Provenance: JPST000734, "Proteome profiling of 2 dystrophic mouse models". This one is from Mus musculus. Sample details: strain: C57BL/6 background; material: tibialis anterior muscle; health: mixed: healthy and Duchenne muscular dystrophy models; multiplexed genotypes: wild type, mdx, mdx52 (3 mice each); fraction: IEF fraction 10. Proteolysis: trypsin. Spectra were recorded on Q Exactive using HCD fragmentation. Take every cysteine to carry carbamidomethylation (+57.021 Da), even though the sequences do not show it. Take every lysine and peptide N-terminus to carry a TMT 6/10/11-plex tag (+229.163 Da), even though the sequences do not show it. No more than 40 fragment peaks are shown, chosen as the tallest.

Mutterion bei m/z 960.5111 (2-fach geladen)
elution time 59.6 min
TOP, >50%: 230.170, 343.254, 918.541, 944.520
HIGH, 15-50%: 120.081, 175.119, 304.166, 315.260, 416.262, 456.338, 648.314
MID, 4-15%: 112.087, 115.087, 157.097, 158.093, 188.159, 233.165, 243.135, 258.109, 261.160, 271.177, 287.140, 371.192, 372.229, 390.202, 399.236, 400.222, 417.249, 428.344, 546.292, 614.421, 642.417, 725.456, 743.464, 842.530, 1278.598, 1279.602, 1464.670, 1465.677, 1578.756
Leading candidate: LLWTVVSEDIQ(deam)ACR (confidence 0.40)
Observed mass: 1919.008 Da
Ion assignments: {"Imm-R-NH3": 112.087, "y1-NH3": 158.093, "y1": 175.119, "intact tag": 230.170, "a1": 315.260, "b1": 343.254, "a2": 428.344, "b2": 456.338, "a3": 614.421, "b3": 642.417, "y5": 648.314, "b4-H2O": 725.456, "b4": 743.464, "b5": 842.530, "y11": 1278.598, "y11 iso1": 1279.602, "y12": 1464.670, "y12 iso1": 1465.677}